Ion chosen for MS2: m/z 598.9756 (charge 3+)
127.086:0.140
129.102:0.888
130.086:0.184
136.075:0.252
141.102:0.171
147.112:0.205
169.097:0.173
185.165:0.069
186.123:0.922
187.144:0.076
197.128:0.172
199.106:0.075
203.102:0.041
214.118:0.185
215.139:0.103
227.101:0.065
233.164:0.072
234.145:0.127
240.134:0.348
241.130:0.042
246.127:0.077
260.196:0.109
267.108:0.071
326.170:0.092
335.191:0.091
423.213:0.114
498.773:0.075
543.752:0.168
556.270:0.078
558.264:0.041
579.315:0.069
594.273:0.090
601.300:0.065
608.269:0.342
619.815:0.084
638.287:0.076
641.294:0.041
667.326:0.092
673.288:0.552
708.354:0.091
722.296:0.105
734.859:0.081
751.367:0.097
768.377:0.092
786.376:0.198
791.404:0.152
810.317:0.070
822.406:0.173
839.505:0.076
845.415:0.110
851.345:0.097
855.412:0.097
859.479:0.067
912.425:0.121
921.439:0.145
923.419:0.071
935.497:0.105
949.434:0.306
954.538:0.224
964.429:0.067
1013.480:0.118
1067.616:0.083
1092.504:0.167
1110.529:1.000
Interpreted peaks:
147.112  y1 +K
260.196  y2 +I
667.326  y5 +YDE
768.377  y6 +T
855.412  y7 +S
912.425  y8 +G
1013.480  y9 +T
1110.529  y10 +P
619.815  y11^2+ +K
734.859  y13^2+ +TE
791.404  y14^2+ +L
214.118  b2 +NV
129.102  y1-H2O
130.086  y1-NH3
186.123  a2
136.075  imm. Y
Leading candidate: NVLTEKPTGSTYDEIK
Conf.: 0.99
Competing matches: n/a
Theoretical neutral mass: 1793.9047 Da | Precursor mass error: +0.1 ppm | Cleavages seen: 11 of 15 | Source protein: IolG (MEDL_37342, A0A8S3SU72) | Location: 136-151 | Taxon: Mytilus edulis | Order not fixed by the main ion series: N1-V2, T4-E5, Y12-E14
Likely co-fragmented peptide: TREGNDLYHEMITSK, charge 3, m/z 598.62; its peaks: y2 234.145, y3 335.191, b5 558.264, y5 579.315, b6 673.288, y6 708.354, b7 786.376, y7 845.415, b8 949.434

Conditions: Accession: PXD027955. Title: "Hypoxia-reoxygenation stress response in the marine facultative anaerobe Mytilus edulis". The sample analysed here came from Mytilus edulis. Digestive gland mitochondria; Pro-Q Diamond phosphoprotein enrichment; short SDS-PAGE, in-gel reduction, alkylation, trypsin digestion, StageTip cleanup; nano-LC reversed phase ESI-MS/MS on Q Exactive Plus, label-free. Proteins were proteolysed with trypsin.